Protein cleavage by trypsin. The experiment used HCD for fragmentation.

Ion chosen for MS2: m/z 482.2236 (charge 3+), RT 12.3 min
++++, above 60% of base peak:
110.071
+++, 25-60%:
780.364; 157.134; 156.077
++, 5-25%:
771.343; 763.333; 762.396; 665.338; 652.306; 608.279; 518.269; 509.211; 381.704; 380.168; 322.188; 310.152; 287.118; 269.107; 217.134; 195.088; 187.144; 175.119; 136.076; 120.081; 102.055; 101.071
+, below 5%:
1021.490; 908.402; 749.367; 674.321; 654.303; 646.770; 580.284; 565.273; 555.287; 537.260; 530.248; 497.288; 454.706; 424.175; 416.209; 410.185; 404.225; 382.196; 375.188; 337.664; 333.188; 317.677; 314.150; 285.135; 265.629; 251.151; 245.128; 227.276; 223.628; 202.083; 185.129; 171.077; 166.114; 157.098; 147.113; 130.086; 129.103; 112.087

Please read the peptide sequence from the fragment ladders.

The precursor has m/z 482.2236 and charge 3+, which gives a neutral mass of 1443.649 Da.

y series read C-terminus first; origin at water plus a proton (19.018):
y1 156.077: +137.059 = H
y2 287.118: +131.041 = M
y3 424.175: +137.057 = H
y4 537.260: +113.085 = L/I
y5 674.321: +137.061 = H
MH+ exceeds the last y ion by 770.34, corresponding to a stretch of undetermined residues

From the N-terminus, the b series, with one proton (1.007) as its origin:
b2 195.088: +194.081 = a mass that would fit G + H
b4 380.168: +185.080 = a mass that would fit A + N, or G + Q
b5 509.211: +129.043 = E
b6 608.279: +99.068 = V
b7 771.343: +163.064 = Y
b8 908.402: +137.059 = H
b9 1021.490: +113.088 = L/I
MH+ less water exceeds the last b ion by 405.16, corresponding to a stretch of undetermined residues

Reading, N- to C-terminus: [194.081][185.080]EVYHLHMH (unresolved stretches are given as masses). L is written for L/I.

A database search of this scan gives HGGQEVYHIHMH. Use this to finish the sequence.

194.081: HG, 194.080 by calculation
185.080: GQ, 185.080 by calculation
Peptide mass: 1443.647 Da (calculated).

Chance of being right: 0.99
Fragment ions: 156.077 y1, 287.118 y2, 424.175 y3, 537.260 y4, 674.321 y5, 337.664 y5²⁺, 654.303 y11²⁺, 195.088 b2, 380.168 b4, 509.211 b5, 608.279 b6, 771.343 b7, 908.402 b8, 454.706 b8²⁺, 1021.490 b9, 269.107 y2-H2O, 580.284 a6, 251.151 int(HI), 101.071 imm. Q, 102.055 imm. E, 110.071 imm. H, 136.076 imm. Y